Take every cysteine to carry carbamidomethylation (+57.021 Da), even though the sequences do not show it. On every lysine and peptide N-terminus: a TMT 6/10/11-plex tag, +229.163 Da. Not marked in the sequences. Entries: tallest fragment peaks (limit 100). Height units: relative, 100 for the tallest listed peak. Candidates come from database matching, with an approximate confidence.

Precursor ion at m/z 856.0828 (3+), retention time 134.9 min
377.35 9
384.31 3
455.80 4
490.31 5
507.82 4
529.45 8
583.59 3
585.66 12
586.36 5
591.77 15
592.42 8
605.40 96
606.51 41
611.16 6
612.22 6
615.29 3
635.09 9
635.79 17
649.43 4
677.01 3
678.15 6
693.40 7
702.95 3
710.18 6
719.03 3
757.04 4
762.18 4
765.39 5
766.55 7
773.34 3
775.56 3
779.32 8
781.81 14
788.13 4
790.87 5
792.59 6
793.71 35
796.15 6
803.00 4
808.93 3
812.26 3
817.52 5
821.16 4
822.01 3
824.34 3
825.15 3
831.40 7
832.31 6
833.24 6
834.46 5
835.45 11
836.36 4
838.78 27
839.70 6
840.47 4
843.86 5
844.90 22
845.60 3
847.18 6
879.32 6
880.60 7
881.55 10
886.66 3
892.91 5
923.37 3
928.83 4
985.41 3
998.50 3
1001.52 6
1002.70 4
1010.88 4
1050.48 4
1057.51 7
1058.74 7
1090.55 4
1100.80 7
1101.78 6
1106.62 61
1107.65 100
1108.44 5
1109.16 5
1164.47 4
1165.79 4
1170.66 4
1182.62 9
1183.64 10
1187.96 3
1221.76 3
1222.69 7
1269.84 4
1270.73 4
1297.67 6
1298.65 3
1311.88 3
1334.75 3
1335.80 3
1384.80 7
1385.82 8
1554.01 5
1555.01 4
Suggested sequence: YDVASYELVDPSFGTNEQFR
How sure: fairly confident
Alternative assignments: -
Molecular formula: C113[13C]4H169N26[15N]O38
Theoretical neutral mass: 2565.2226 Da
Matched intensity: 12%
Precursor neutral mass: 2565.227 Da
Order taken from the database: Y1-S5, Y6-E7, P11-S12, F13-T15, N16-R20
Ion assignments: b2-H2O = 490.31; y10++ = 591.77; b9++ = 635.79; y11++ = 649.43; y5 = 693.40; b5 = 765.39; y8 = 998.50; b7 = 1057.51; b8 = 1170.66; y10 = 1182.62; b9 = 1269.84; b9 isotope = 1270.73; y11 = 1297.67; y11 isotope = 1298.65; b10 = 1384.80; b10 isotope = 1385.82

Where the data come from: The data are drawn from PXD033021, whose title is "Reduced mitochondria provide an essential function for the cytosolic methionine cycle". This one is from Paratrimastix pyriformis. The sample: material: cells; tmt channels: differential centrifugation subcellular fractions (LOPIT). The enzyme used for digestion was trypsin. Setup: Orbitrap Fusion, CID. Expect fragment mass errors of up to 0.5 m/z.